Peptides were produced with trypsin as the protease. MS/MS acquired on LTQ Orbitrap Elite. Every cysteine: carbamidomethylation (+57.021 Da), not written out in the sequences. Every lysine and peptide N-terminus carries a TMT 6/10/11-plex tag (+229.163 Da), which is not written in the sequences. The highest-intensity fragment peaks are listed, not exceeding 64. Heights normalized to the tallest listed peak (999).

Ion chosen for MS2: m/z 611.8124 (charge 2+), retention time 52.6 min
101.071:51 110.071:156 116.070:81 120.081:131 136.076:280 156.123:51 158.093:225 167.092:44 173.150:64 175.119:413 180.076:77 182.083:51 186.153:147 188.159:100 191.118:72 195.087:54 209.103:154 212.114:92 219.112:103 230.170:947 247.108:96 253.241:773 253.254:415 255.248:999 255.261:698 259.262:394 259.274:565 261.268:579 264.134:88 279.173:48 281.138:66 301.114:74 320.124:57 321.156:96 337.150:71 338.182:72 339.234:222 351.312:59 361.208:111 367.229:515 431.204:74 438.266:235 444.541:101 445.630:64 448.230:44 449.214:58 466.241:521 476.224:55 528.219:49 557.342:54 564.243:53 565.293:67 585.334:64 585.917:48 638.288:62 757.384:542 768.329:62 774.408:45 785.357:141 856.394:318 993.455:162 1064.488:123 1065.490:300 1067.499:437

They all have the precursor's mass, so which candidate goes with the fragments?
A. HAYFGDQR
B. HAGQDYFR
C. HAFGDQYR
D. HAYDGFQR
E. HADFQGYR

Candidate C, HAFGDQYR.

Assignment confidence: 0.99
Labelled peaks:
230.170 whole tag
757.384 b5
466.241 y3
367.229 b1
175.119 y1
856.394 y7
136.076 immonium Y
438.266 b2
158.093 y1-NH3
339.234 a1
110.071 immonium H
785.357 y6
120.081 immonium F
321.156 y2-NH3
301.114 int(GDQ)
338.182 y2
585.334 b3
638.288 y5
768.329 y6-NH3
449.214 y3-NH3
320.124 int(FGD)
557.342 a3
564.243 y4-NH3
101.071 immonium Q
448.230 y3-H2O